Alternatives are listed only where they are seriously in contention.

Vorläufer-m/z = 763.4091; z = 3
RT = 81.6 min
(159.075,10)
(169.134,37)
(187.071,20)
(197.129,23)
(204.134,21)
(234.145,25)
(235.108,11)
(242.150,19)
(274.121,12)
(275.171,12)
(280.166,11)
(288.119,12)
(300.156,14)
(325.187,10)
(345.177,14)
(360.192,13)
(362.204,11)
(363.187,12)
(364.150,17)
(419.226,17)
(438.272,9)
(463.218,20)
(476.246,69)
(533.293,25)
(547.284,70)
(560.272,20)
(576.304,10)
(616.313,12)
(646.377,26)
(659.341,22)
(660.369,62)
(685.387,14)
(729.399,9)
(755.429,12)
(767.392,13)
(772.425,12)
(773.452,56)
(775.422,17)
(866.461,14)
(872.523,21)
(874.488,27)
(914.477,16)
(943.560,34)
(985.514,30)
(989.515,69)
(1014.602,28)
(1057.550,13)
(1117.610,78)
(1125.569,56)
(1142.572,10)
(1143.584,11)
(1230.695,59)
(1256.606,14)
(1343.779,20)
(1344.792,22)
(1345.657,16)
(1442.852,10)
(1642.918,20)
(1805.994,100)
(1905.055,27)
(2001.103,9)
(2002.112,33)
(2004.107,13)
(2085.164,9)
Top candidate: IQTIC(cam)LGQAASMAAVLLAGGSAGK (0.99)
Modified residues: carbamidomethylation on C5; Molecular formula: C97H170N28O31S2; Calculated monoisotopic mass: 2287.2028 Da; Matched intensity: 41%; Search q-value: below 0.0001; Source protein: ATP-dependent Clp protease proteolytic subunit (clpP, A0A0B7GTQ8); Position in protein: 93-116; Measured neutral mass: 2287.205 Da; Order taken from the database: I1-Q2, T3-C5, G7-Q8, A10-S11, G23-K24
Peak assignments: 159.075 [AS internal], 204.134 [y2], 242.150 [b2], 274.121 [IC(cam) internal], 275.171 [y3], 325.187 [b3-H2O], 345.177 [y4-NH3], 362.204 [y4], 419.226 [y5], 438.272 [b4-H2O], 476.246 [y6], 547.284 [y7], 616.313 [b5], 660.369 [y8], 729.399 [b6], 773.452 [y9], 872.523 [y10], 914.477 [b8], 943.560 [y11], 985.514 [b9], 1014.602 [y12], 1125.569 [b11-H2O], 1143.584 [b11], 1256.606 [b12-H2O], 1345.657 [b13]

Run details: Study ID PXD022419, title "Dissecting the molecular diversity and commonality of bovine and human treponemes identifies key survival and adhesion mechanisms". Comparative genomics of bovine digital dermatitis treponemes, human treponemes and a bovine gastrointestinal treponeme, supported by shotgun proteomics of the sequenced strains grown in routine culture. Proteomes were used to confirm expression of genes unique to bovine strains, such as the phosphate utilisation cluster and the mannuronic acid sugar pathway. Experimental condition: organism: Treponema phagedenis; material: cell pellet. Peptides were produced with trypsin as the protease. The instrument in this experiment was Q Exactive.